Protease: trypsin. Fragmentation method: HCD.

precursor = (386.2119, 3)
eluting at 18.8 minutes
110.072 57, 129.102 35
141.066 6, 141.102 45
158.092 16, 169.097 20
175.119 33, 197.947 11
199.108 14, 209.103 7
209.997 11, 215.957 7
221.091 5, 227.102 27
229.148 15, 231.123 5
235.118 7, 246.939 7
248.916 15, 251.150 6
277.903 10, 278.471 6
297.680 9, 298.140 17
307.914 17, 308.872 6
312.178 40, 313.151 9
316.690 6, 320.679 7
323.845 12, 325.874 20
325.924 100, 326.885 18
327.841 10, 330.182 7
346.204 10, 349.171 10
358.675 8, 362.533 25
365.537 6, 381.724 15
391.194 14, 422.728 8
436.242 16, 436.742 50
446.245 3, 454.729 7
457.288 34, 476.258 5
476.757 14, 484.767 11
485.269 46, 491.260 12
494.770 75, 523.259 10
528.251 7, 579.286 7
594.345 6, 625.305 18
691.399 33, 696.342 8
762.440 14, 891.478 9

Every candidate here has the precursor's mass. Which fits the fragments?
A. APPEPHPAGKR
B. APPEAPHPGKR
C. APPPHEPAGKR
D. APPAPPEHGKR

B - APPEAPHPGKR.

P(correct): 0.99
Ions assigned: y1 = 175.119, y4 = 457.288, y4++ = 229.148, y5 = 594.345, y5++ = 297.680, y6 = 691.399, y6++ = 346.204, y7 = 762.440, y7++ = 381.724, y8 = 891.478, y8++ = 446.245, y9++ = 494.770, y9+++ = 330.182, y10+++ = 362.533, b2 = 169.097, y1-NH3 = 158.092, a2 = 141.102, internal-PEA = 298.140, Imm-H = 110.072